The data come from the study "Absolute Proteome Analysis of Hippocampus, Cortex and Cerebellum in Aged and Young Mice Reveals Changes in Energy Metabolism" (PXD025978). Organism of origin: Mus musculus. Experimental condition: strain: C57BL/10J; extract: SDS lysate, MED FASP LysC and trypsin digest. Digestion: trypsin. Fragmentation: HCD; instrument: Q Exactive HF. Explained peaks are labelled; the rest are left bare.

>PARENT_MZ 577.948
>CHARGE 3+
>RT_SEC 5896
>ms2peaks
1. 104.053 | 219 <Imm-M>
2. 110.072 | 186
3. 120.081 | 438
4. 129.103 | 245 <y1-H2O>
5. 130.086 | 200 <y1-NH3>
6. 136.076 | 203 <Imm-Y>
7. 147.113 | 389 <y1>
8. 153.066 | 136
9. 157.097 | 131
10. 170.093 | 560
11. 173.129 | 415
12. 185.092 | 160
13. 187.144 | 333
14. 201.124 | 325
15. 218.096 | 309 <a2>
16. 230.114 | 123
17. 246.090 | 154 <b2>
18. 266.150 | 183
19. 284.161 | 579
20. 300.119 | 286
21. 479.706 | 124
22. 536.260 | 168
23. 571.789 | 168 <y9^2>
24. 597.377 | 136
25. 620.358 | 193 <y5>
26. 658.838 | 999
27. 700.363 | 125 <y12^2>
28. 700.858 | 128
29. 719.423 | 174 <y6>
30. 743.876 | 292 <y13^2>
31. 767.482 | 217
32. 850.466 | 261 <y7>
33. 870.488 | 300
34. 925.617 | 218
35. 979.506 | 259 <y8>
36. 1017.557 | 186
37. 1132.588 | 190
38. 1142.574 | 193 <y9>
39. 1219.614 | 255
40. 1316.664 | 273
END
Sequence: NMSGSLYEMVSRVMK
Match confidence: firm, 99%
Modified residues: none
Chemical formula: C72H122N20O23S3
Monoisotopic mass: 1730.8154 Da
Source protein: FACT complex subunit SSRP1 (Ssrp1, Q08943)
Residues: 305-319
Another precursor seems to contribute: LSTLPSDFCGLTHLVK (3+), giving 201.124 = b2 | 597.377 = y5 | 767.482 = y7 | 870.488 = y8 | 1017.557 = y9 | 1132.588 = y10 | 1219.614 = y11 | 1316.664 = y12